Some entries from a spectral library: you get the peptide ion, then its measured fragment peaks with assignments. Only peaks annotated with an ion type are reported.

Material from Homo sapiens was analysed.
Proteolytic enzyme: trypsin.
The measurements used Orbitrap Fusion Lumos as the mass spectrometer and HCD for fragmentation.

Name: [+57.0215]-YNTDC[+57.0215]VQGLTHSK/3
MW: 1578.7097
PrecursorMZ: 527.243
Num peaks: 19
136.075 79 Y immonium
147.112 44 y1
189.086 117 internal-TD-CO
193.096 95 a1
217.081 102 internal-TD
234.144 78 y2
335.133 40 b2
426.730 45 y8-NH3^2
435.243 999 y8^2
472.249 38 y4
551.208 32 b4
623.295 55 y11^2
642.353 143 y6
671.805 31 y12-NH3^2
680.315 39 y12^2
711.235 65 b5
753.384 83 y7-NH3
770.410 57 y7
869.477 399 y8
Confidence in the match: highly likely, 90%

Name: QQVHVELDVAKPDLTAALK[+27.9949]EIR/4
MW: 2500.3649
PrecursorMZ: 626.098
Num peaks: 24
175.118 112 y1
288.202 188 y2
343.712 190 y5^2
379.230 143 y6^2
417.244 312 y3
475.239 126 b8^2
573.333 999 y4
621.843 230 p-NH3^4
622.095 145 p-NH3^4 iso1
686.416 861 y5
757.453 701 y6
828.489 304 y7
828.937 166 b15-NH3^2
863.956 121 b16-H2O^2
864.454 184 b16-NH3^2
899.970 164 b17-NH3^2
908.479 142 b17^2
908.981 194 b17^2 iso1
932.441 156 b8-NH3
1031.513 149 b9-NH3
1048.536 114 b9
1102.549 236 b10-NH3
1119.573 165 b10
1254.697 159 y11
Confidence in the match: highly likely, 90%

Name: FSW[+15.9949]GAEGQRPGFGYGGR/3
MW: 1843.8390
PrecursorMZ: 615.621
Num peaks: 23
207.111 226 a2
235.106 142 b2
260.101 35 internal-W[+15.9949]G
290.111 66 internal-SW[+15.9949]
419.168 33 b3-H2O
437.179 26 b3
483.747 28 y9^2
537.583 122 y15^3
547.776 31 y10^2
576.285 268 y11^2
609.612 35 p-H2O^3
632.298 21 y12-NH3^2
640.805 296 y12^2
676.323 296 y13^2
696.324 22 y14-NH3^2
704.834 999 y14^2
796.865 296 y15-H2O^2
805.870 419 y15^2
806.372 458 y15^2 iso1
810.384 68 y8
840.381 157 y16-H2O^2
849.386 278 y16^2
849.887 374 y16^2 iso1
Confidence in the match: highly likely, 90%